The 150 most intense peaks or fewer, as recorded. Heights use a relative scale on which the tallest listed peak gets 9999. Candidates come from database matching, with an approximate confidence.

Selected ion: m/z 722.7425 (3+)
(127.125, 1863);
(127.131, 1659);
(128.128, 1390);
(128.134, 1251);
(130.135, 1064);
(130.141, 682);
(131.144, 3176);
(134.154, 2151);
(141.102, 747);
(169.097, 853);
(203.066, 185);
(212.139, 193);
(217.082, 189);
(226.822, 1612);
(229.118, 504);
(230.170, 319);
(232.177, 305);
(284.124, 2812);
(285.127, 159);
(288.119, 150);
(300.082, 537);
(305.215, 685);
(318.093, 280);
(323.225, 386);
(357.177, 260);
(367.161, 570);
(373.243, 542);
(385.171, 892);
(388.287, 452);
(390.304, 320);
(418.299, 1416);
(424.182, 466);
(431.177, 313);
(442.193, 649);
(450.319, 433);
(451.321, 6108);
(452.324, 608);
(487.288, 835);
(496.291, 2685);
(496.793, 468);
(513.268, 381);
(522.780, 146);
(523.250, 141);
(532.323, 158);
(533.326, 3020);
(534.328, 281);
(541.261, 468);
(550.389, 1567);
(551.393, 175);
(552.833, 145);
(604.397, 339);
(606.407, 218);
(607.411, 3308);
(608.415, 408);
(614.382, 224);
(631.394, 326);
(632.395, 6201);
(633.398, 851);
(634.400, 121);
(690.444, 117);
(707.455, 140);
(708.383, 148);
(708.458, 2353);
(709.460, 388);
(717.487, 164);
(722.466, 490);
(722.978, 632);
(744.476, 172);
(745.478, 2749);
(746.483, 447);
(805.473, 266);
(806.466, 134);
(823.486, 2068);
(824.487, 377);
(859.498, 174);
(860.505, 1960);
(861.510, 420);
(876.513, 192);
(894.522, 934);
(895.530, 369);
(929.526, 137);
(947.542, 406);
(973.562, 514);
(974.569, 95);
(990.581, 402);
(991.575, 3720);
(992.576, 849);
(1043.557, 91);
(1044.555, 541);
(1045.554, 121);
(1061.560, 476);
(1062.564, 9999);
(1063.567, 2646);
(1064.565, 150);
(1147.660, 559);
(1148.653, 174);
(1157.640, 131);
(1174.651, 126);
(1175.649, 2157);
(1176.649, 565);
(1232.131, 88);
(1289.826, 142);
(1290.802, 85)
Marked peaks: [(451.321, "y1 +K[TMTpro]"), (550.389, "y2 +V"), (607.411, "y3 +G"), (708.458, "y4 +T"), (823.486, "y5 +D"), (894.522, "y6 +A"), (991.575, "y7 +P"), (496.291, "y7^2"), (552.833, "y8^2 +I"), (418.299, "b1 +[TMTpro]-I"), (533.326, "b2 +D"), (632.395, "b3 +V"), (745.478, "b4 +L"), (860.505, "b5 +D"), (947.542, "b6 +S"), (1062.564, "b7 +D"), (1175.649, "b8 +I"), (690.444, "y4-H2O"), (805.473, "y5-H2O"), (806.466, "y5-NH3"), (876.513, "y6-H2O"), (973.562, "y7-H2O"), (487.288, "y7-H2O^2"), (614.382, "b3-H2O"), (929.526, "b6-H2O"), (1044.555, "b7-H2O"), (1157.640, "b8-H2O"), (390.304, "a1"), (604.397, "a3"), (717.487, "a4"), (1147.660, "a8"), (141.102, "int. PA-CO"), (169.097, "int. PA"), (203.066, "int. DS"), (217.082, "int. DT"), (229.118, "int. LD"), (284.124, "int. PAD"), (288.119, "int. ADT"), (300.082, "int. DSD-H2O"), (318.093, "int. DSD"), (385.171, "int. PADT"), (431.177, "int. LDSD"), (442.193, "int. PADTG"), (541.261, "int. PADTGV"), (305.215, "whole tag"), (127.125, "reporter ion"), (127.131, "reporter ion"), (128.128, "reporter ion"), (128.134, "reporter ion"), (130.135, "reporter ion"), (130.141, "reporter ion"), (131.144, "reporter ion"), (134.154, "reporter ion"), (285.127, "int. PAD M+1"), (452.324, "y1 M+1"), (496.793, "y7^2 M+1"), (534.328, "b2 M+1"), (551.393, "y2 M+1"), (608.415, "y3 M+1"), (633.398, "b3 M+1"), (634.400, "b3 M+2"), (709.460, "y4 M+1"), (746.483, "b4 M+1"), (824.487, "y5 M+1"), (861.510, "b5 M+1"), (895.530, "y6 M+1"), (974.569, "y7-H2O M+1"), (992.576, "y7 M+1"), (1045.554, "b7-H2O M+1"), (1063.567, "b7 M+1"), (1064.565, "b7 M+2"), (1176.649, "b8 M+1")]
Putative peptide: [TMTpro]-IDVLDSDIPADTGVK[TMTpro]
Conf.: 0.99
Competing matches: none
Formula: C83[13C]14H162N18[15N]4O32 | Cleavages seen: 14 of 14 | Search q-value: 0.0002 | Precursor neutral mass: 2165.206 Da | Residues whose order the peaks leave open: none

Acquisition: Proteins were cut into peptides with trypsin. MS/MS acquired on Orbitrap Fusion Lumos.